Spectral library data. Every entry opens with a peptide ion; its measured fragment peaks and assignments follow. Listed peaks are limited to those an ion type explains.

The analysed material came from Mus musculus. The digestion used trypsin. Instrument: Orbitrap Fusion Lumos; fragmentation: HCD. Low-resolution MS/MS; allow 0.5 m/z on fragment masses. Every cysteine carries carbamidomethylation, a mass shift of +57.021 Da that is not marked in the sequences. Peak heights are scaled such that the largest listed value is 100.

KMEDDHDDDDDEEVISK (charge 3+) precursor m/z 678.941
110.0 (I=23) = imm(H)
129.1 (I=100) = y1-H2O+
147.1 (I=33) = y1+
234.1 (I=85) = y2+
347.2 (I=35) = y3+
379.1 (I=21) = b6++
436.4 (I=23) = b7++
446.3 (I=21) = y4+
493.9 (I=23) = b8++
551.3 (I=31) = b9++
601.2 (I=28) = b5-H2O+
640.4 (I=22) = y11++
666.4 (I=40) = b11++
673.3 (I=87) = parent-H2O+++
708.9 (I=24) = y12++
730.9 (I=36) = b12++
795.5 (I=95) = b13++
844.9 (I=38) = b14++
879.5 (I=23) = y15-H2O++
888.4 (I=32) = y15++
954.0 (I=50) = y16++
Chance of being right: 99%

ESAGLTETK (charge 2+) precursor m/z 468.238
102.1 (I=16) = a1+
129.0 (I=37) = y1-H2O+
147.1 (I=24) = y1+
199.1 (I=19) = b2-H2O+
217.1 (I=17) = b2+
248.2 (I=54) = y2+
270.0 (I=20) = b3-H2O+
327.1 (I=47) = b4-H2O+
359.2 (I=16) = y3-H2O+
377.2 (I=18) = y3+
440.2 (I=77) = b5-H2O+
478.2 (I=100) = y4+
479.2 (I=19) = y4+ isotope
591.3 (I=33) = y5+
592.3 (I=14) = y5+ isotope
648.3 (I=91) = y6+
649.3 (I=30) = y6+ isotope
719.3 (I=45) = y7+
720.3 (I=19) = y7+ isotope
789.4 (I=26) = b8+
Chance of being right: 99%

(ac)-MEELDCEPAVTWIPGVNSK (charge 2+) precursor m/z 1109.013
129.1 (I=3) = y1-H2O+
147.1 (I=19) = y1+
174.0 (I=5) = b1+
303.2 (I=5) = b2+
348.3 (I=10) = y3+
432.1 (I=34) = b3+
433.1 (I=5) = b3+ isotope
487.2 (I=6) = y5-NH3+
545.2 (I=20) = b4+
583.2 (I=12) = y6-H2O+
601.3 (I=100) = y6+
602.3 (I=20) = y6+ isotope
660.1 (I=13) = b5+
714.5 (I=10) = y7+
820.2 (I=4) = b6+
900.5 (I=4) = y8+
Chance of being right: 99%

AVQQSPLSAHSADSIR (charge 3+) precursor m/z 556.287
143.0 (I=74) = a2+
171.1 (I=38) = b2+
175.2 (I=37) = y1+
246.1 (I=29) = y4++
375.2 (I=29) = y3+
385.3 (I=37) = y11+++
393.3 (I=28) = y7++
428.5 (I=25) = y8++
472.3 (I=37) = y9++
520.2 (I=26) = y10-NH3++ or y10-H2O++
529.2 (I=37) = y10++
577.3 (I=100) = y11++
621.0 (I=94) = y12++
648.2 (I=35) = y6+
684.7 (I=26) = y13++
Chance of being right: 99%